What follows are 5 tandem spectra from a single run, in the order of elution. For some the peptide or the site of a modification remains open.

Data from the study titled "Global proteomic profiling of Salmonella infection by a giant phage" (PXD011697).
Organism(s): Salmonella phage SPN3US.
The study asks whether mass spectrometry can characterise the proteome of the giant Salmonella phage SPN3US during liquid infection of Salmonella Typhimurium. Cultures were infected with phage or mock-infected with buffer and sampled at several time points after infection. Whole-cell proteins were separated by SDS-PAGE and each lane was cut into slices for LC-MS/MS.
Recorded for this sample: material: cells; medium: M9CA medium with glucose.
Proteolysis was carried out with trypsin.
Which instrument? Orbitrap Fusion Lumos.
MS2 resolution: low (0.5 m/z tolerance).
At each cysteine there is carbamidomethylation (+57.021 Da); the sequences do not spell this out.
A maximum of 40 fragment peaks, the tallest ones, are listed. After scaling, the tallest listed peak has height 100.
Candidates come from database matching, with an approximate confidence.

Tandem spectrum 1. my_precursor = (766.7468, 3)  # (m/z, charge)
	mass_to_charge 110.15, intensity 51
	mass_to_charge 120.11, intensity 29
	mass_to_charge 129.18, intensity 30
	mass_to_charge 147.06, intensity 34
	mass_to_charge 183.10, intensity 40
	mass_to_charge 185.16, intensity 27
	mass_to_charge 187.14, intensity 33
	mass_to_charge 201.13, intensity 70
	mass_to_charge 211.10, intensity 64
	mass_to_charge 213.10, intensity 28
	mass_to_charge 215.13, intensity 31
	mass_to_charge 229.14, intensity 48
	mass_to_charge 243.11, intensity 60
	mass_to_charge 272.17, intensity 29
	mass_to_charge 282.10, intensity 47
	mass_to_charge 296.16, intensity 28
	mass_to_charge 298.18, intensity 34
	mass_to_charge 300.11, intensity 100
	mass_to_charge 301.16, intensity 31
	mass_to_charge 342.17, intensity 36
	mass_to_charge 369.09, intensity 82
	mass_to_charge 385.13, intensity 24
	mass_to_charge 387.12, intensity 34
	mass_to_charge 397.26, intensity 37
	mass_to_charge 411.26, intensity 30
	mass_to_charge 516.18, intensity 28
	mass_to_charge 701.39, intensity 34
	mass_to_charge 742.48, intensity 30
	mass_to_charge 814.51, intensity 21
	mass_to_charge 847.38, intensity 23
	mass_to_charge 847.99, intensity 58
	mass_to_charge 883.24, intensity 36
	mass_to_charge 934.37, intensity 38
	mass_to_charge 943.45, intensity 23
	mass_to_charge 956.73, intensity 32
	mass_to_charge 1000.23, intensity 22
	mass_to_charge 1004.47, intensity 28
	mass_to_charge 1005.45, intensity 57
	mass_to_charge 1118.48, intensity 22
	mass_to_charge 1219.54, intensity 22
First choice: [+26.0157]-DSASFAPLHNPAHLIGIAEALK (tentative)
Observed mass: 2297.219 Da
Interpreted peaks:
	mass_to_charge 110.15, intensity 51, annotation H immonium
	mass_to_charge 120.11, intensity 29, annotation F immonium
	mass_to_charge 129.18, intensity 30, annotation n/a
	mass_to_charge 147.06, intensity 34, annotation y1
	mass_to_charge 183.10, intensity 40, annotation n/a
	mass_to_charge 185.16, intensity 27, annotation n/a
	mass_to_charge 187.14, intensity 33, annotation n/a
	mass_to_charge 201.13, intensity 70, annotation a2
	mass_to_charge 211.10, intensity 64, annotation n/a
	mass_to_charge 213.10, intensity 28, annotation n/a
	mass_to_charge 215.13, intensity 31, annotation n/a
	mass_to_charge 229.14, intensity 48, annotation b2
	mass_to_charge 243.11, intensity 60, annotation n/a
	mass_to_charge 272.17, intensity 29, annotation a3
	mass_to_charge 282.10, intensity 47, annotation b3-H2O
	mass_to_charge 296.16, intensity 28, annotation n/a
	mass_to_charge 298.18, intensity 34, annotation n/a
	mass_to_charge 300.11, intensity 100, annotation b3
	mass_to_charge 301.16, intensity 31, annotation n/a
	mass_to_charge 342.17, intensity 36, annotation n/a
	mass_to_charge 369.09, intensity 82, annotation b4-H2O
	mass_to_charge 385.13, intensity 24, annotation n/a
	mass_to_charge 387.12, intensity 34, annotation b4
	mass_to_charge 397.26, intensity 37, annotation n/a
	mass_to_charge 411.26, intensity 30, annotation n/a
	mass_to_charge 516.18, intensity 28, annotation b5-H2O
	mass_to_charge 701.39, intensity 34, annotation y7
	mass_to_charge 742.48, intensity 30, annotation y14^2
	mass_to_charge 814.51, intensity 21, annotation y8
	mass_to_charge 847.38, intensity 23, annotation n/a
	mass_to_charge 847.99, intensity 58, annotation y16^2
	mass_to_charge 883.24, intensity 36, annotation y17^2
	mass_to_charge 934.37, intensity 38, annotation b9-H2O
	mass_to_charge 943.45, intensity 23, annotation n/a
	mass_to_charge 956.73, intensity 32, annotation y18^2
	mass_to_charge 1000.23, intensity 22, annotation y19^2
	mass_to_charge 1004.47, intensity 28, annotation n/a
	mass_to_charge 1005.45, intensity 57, annotation n/a
	mass_to_charge 1118.48, intensity 22, annotation n/a
	mass_to_charge 1219.54, intensity 22, annotation n/a

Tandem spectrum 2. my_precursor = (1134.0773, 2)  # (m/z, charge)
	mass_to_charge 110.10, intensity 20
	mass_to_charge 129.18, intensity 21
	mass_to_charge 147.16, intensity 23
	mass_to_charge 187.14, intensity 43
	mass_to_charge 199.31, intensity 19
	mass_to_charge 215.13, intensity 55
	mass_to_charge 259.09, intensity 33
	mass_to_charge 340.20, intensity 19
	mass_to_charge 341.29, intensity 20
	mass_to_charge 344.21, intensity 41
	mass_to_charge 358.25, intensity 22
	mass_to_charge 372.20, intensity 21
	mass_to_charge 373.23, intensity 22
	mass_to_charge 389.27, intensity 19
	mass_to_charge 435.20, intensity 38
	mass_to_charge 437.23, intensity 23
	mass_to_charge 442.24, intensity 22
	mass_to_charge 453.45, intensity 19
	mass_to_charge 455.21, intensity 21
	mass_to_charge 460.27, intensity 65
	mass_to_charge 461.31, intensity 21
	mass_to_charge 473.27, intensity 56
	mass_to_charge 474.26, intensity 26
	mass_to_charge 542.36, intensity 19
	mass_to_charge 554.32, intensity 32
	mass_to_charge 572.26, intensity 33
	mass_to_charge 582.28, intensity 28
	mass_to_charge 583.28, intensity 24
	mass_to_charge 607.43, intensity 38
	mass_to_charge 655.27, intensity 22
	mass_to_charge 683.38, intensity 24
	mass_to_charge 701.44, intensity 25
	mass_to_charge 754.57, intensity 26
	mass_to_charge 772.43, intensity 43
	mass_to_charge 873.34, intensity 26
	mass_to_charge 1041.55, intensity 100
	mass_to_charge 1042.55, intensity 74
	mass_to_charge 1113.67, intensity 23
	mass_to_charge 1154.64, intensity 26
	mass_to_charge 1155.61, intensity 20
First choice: TLEEVEAIN[+0.9840]LLPAHEFPTDK (good)
Elemental formula: C102H159N23O35 | Error: +1.4 ppm | Observed mass: 2266.140 Da
Interpreted peaks:
	mass_to_charge 110.10, intensity 20, annotation H immonium
	mass_to_charge 129.18, intensity 21, annotation y1-H2O
	mass_to_charge 147.16, intensity 23, annotation y1
	mass_to_charge 187.14, intensity 43, annotation a2
	mass_to_charge 199.31, intensity 19, annotation n/a
	mass_to_charge 215.13, intensity 55, annotation b2
	mass_to_charge 259.09, intensity 33, annotation n/a
	mass_to_charge 340.20, intensity 19, annotation n/a
	mass_to_charge 341.29, intensity 20, annotation n/a
	mass_to_charge 344.21, intensity 41, annotation b3
	mass_to_charge 358.25, intensity 22, annotation n/a
	mass_to_charge 372.20, intensity 21, annotation n/a
	mass_to_charge 373.23, intensity 22, annotation n/a
	mass_to_charge 389.27, intensity 19, annotation n/a
	mass_to_charge 435.20, intensity 38, annotation n/a
	mass_to_charge 437.23, intensity 23, annotation n/a
	mass_to_charge 442.24, intensity 22, annotation y4-H2O
	mass_to_charge 453.45, intensity 19, annotation n/a
	mass_to_charge 455.21, intensity 21, annotation b4-H2O
	mass_to_charge 460.27, intensity 65, annotation y4
	mass_to_charge 461.31, intensity 21, annotation y4+i
	mass_to_charge 473.27, intensity 56, annotation b4
	mass_to_charge 474.26, intensity 26, annotation n/a
	mass_to_charge 542.36, intensity 19, annotation n/a
	mass_to_charge 554.32, intensity 32, annotation b5-H2O
	mass_to_charge 572.26, intensity 33, annotation b5
	mass_to_charge 582.28, intensity 28, annotation n/a
	mass_to_charge 583.28, intensity 24, annotation n/a
	mass_to_charge 607.43, intensity 38, annotation y5
	mass_to_charge 655.27, intensity 22, annotation n/a
	mass_to_charge 683.38, intensity 24, annotation b6-H2O
	mass_to_charge 701.44, intensity 25, annotation b6
	mass_to_charge 754.57, intensity 26, annotation n/a
	mass_to_charge 772.43, intensity 43, annotation b7
	mass_to_charge 873.34, intensity 26, annotation y7
	mass_to_charge 1041.55, intensity 100, annotation y9
	mass_to_charge 1042.55, intensity 74, annotation y9+i
	mass_to_charge 1113.67, intensity 23, annotation b10
	mass_to_charge 1154.64, intensity 26, annotation y10
	mass_to_charge 1155.61, intensity 20, annotation y10+i

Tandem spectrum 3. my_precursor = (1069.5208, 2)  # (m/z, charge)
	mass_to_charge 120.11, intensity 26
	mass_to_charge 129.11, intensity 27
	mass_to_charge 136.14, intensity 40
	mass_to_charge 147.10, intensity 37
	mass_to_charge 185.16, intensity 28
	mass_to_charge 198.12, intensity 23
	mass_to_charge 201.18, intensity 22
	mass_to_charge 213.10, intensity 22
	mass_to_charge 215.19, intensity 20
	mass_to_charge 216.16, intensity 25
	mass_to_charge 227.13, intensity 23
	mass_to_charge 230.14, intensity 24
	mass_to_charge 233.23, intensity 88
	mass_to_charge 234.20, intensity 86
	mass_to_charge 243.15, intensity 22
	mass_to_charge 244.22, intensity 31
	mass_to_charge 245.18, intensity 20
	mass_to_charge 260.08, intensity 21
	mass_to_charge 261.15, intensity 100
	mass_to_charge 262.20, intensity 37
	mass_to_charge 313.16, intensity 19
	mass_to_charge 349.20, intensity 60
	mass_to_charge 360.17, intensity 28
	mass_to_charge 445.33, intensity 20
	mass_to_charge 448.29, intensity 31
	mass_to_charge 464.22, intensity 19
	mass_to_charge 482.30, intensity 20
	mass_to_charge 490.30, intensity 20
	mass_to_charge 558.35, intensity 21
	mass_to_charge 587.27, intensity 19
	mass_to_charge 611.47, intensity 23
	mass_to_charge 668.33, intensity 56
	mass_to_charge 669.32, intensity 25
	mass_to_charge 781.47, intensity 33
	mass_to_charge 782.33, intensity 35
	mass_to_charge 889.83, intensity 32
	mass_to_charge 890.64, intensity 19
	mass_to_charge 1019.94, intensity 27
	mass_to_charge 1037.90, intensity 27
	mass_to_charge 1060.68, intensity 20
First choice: FLVCNEDIDHIIGYVDSK selected as M+1 (firm)
Elemental formula: C95H145N23O31S | Observed mass: 2137.027 Da (M+1 peak)
Interpreted peaks:
	mass_to_charge 120.11, intensity 26, annotation n/a
	mass_to_charge 129.11, intensity 27, annotation y1-H2O
	mass_to_charge 136.14, intensity 40, annotation Y immonium
	mass_to_charge 147.10, intensity 37, annotation y1
	mass_to_charge 185.16, intensity 28, annotation n/a
	mass_to_charge 198.12, intensity 23, annotation n/a
	mass_to_charge 201.18, intensity 22, annotation n/a
	mass_to_charge 213.10, intensity 22, annotation n/a
	mass_to_charge 215.19, intensity 20, annotation n/a
	mass_to_charge 216.16, intensity 25, annotation y2-H2O
	mass_to_charge 227.13, intensity 23, annotation n/a
	mass_to_charge 230.14, intensity 24, annotation n/a
	mass_to_charge 233.23, intensity 88, annotation a2
	mass_to_charge 234.20, intensity 86, annotation y2
	mass_to_charge 243.15, intensity 22, annotation b2-H2O
	mass_to_charge 244.22, intensity 31, annotation n/a
	mass_to_charge 245.18, intensity 20, annotation n/a
	mass_to_charge 260.08, intensity 21, annotation n/a
	mass_to_charge 261.15, intensity 100, annotation b2
	mass_to_charge 262.20, intensity 37, annotation n/a
	mass_to_charge 313.16, intensity 19, annotation n/a
	mass_to_charge 349.20, intensity 60, annotation y3
	mass_to_charge 360.17, intensity 28, annotation b3
	mass_to_charge 445.33, intensity 20, annotation n/a
	mass_to_charge 448.29, intensity 31, annotation y4
	mass_to_charge 464.22, intensity 19, annotation n/a
	mass_to_charge 482.30, intensity 20, annotation n/a
	mass_to_charge 490.30, intensity 20, annotation n/a
	mass_to_charge 558.35, intensity 21, annotation n/a
	mass_to_charge 587.27, intensity 19, annotation n/a
	mass_to_charge 611.47, intensity 23, annotation y5
	mass_to_charge 668.33, intensity 56, annotation y6
	mass_to_charge 669.32, intensity 25, annotation y6+i
	mass_to_charge 781.47, intensity 33, annotation y7
	mass_to_charge 782.33, intensity 35, annotation n/a
	mass_to_charge 889.83, intensity 32, annotation y15^2
	mass_to_charge 890.64, intensity 19, annotation n/a
	mass_to_charge 1019.94, intensity 27, annotation n/a
	mass_to_charge 1037.90, intensity 27, annotation n/a
	mass_to_charge 1060.68, intensity 20, annotation n/a

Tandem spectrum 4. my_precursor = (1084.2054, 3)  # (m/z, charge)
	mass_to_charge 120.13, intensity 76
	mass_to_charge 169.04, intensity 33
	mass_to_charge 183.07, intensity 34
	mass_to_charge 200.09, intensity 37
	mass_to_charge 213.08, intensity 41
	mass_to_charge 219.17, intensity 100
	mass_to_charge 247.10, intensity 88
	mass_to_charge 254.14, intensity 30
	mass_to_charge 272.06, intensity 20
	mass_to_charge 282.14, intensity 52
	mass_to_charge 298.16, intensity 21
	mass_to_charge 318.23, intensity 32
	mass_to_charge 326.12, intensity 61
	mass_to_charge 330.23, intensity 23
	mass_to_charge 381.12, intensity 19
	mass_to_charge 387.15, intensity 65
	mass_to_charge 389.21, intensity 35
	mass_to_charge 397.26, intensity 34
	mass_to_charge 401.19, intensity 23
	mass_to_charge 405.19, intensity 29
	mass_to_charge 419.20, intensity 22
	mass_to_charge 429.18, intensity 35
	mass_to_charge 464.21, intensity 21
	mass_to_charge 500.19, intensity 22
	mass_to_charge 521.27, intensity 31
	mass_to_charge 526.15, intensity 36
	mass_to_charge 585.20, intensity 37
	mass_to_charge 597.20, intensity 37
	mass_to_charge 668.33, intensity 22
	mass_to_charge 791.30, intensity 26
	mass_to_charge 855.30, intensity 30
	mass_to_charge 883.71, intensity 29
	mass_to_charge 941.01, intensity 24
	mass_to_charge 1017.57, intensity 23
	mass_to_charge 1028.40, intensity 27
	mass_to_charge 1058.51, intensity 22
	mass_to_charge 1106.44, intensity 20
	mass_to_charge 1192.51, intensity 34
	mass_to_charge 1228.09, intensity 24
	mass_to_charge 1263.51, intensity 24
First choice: FVASLPALIDSIEQDGHTCNLIGNVGFM[+15.9949]SK selected as M+1 (good)
Elemental formula: C142H225N37O46S2 | Observed mass: 3249.594 Da (M+1 peak)
Interpreted peaks:
	mass_to_charge 120.13, intensity 76, annotation F immonium
	mass_to_charge 169.04, intensity 33, annotation n/a
	mass_to_charge 183.07, intensity 34, annotation n/a
	mass_to_charge 200.09, intensity 37, annotation n/a
	mass_to_charge 213.08, intensity 41, annotation n/a
	mass_to_charge 219.17, intensity 100, annotation a2
	mass_to_charge 247.10, intensity 88, annotation b2
	mass_to_charge 254.14, intensity 30, annotation n/a
	mass_to_charge 272.06, intensity 20, annotation n/a
	mass_to_charge 282.14, intensity 52, annotation n/a
	mass_to_charge 298.16, intensity 21, annotation n/a
	mass_to_charge 318.23, intensity 32, annotation b3
	mass_to_charge 326.12, intensity 61, annotation n/a
	mass_to_charge 330.23, intensity 23, annotation n/a
	mass_to_charge 381.12, intensity 19, annotation y3
	mass_to_charge 387.15, intensity 65, annotation b4-H2O
	mass_to_charge 389.21, intensity 35, annotation n/a
	mass_to_charge 397.26, intensity 34, annotation n/a
	mass_to_charge 401.19, intensity 23, annotation n/a
	mass_to_charge 405.19, intensity 29, annotation b4
	mass_to_charge 419.20, intensity 22, annotation n/a
	mass_to_charge 429.18, intensity 35, annotation n/a
	mass_to_charge 464.21, intensity 21, annotation n/a
	mass_to_charge 500.19, intensity 22, annotation b5-H2O
	mass_to_charge 521.27, intensity 31, annotation n/a
	mass_to_charge 526.15, intensity 36, annotation n/a
	mass_to_charge 585.20, intensity 37, annotation y5
	mass_to_charge 597.20, intensity 37, annotation n/a
	mass_to_charge 668.33, intensity 22, annotation b7-H2O
	mass_to_charge 791.30, intensity 26, annotation b15-H2O^2
	mass_to_charge 855.30, intensity 30, annotation y8
	mass_to_charge 883.71, intensity 29, annotation y16^2
	mass_to_charge 941.01, intensity 24, annotation n/a
	mass_to_charge 1017.57, intensity 23, annotation n/a
	mass_to_charge 1028.40, intensity 27, annotation b19^2
	mass_to_charge 1058.51, intensity 22, annotation n/a
	mass_to_charge 1106.44, intensity 20, annotation n/a
	mass_to_charge 1192.51, intensity 34, annotation n/a
	mass_to_charge 1228.09, intensity 24, annotation n/a
	mass_to_charge 1263.51, intensity 24, annotation n/a

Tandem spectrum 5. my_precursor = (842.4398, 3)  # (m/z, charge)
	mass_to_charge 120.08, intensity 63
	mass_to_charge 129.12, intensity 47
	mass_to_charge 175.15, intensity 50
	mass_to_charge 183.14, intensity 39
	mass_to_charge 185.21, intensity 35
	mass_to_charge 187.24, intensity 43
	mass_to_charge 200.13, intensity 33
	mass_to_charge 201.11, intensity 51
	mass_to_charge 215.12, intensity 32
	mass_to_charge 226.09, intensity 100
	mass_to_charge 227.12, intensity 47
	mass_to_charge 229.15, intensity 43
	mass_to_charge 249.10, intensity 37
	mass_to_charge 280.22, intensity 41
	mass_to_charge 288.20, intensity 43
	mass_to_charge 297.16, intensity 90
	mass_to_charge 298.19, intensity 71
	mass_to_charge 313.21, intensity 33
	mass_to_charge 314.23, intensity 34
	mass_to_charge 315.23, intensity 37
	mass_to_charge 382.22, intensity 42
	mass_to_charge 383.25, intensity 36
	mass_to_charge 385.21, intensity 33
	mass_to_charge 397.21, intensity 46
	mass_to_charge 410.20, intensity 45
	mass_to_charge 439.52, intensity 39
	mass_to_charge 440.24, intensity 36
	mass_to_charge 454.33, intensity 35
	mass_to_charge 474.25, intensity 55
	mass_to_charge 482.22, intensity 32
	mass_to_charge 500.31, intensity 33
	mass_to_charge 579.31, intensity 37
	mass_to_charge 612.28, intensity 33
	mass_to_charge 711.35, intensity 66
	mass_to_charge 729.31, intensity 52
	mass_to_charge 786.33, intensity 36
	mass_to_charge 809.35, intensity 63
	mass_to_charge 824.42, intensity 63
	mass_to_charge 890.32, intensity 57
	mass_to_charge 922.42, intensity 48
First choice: unknown
Observed mass: 2524.298 Da